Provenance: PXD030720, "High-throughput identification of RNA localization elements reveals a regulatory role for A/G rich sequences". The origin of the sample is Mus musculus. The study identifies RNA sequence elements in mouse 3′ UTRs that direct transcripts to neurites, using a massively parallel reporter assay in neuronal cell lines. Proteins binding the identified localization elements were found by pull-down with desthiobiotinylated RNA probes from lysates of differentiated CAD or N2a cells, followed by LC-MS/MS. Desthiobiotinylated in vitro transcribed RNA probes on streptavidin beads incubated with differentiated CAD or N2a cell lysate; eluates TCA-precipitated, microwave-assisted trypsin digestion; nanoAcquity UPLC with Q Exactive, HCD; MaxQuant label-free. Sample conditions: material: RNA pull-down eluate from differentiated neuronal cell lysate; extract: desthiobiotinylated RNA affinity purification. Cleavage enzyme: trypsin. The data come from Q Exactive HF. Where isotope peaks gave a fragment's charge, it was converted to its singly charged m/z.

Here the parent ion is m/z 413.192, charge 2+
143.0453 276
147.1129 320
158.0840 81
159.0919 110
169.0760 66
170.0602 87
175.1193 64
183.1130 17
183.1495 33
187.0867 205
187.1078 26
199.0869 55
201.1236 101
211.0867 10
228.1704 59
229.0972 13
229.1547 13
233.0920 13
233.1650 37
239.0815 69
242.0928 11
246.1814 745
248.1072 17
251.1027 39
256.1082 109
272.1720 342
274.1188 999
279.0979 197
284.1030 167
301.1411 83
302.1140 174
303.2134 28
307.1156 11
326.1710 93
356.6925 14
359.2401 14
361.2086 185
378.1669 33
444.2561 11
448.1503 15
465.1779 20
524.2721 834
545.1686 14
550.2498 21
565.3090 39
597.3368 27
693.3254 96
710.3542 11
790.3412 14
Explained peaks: none
Putative peptide: not identified